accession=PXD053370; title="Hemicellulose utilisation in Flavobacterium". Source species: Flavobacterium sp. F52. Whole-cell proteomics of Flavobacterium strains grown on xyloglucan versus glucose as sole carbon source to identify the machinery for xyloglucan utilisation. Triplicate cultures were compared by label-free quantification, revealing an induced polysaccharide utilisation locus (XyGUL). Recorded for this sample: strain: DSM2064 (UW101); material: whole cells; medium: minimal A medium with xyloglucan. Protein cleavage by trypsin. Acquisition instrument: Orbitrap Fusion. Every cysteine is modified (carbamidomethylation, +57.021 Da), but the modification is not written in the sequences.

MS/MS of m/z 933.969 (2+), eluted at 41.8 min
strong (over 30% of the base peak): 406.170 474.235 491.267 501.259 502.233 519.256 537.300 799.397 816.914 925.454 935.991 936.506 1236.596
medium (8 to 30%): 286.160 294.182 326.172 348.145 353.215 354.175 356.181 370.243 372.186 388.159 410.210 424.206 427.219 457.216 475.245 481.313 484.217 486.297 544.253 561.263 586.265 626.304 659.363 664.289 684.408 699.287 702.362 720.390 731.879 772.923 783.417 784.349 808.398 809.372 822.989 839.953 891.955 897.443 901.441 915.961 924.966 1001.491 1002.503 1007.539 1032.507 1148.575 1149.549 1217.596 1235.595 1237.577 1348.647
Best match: SFNGLISFTTFDKDFK
Reliability: very high, 99%
Modified residues: none | Formula: C88H127N19O26 | Bond coverage: 9 of 15 | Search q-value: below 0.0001 | Precursor neutral mass: 1865.923 Da
Interpreted peaks: b(5) = 519.256 | y(14)++ = 816.914 | b(4) = 406.170 | b(5)-NH3 = 502.233 | y(10) 13C = 1236.596 | y(8)++ = 501.259 | y(6) = 799.397 | y(4) = 537.300 | parent-NH3++ = 925.454 | y(10) = 1235.595 | parent-H2O++ = 924.966 | b(4)-H2O = 388.159 | y(9) = 1148.575 | y(8) 13C = 1002.503 | y(8) = 1001.491 | y(10)-H2O = 1217.596 | y(2) = 294.182 | y(14)-NH3++ = 808.398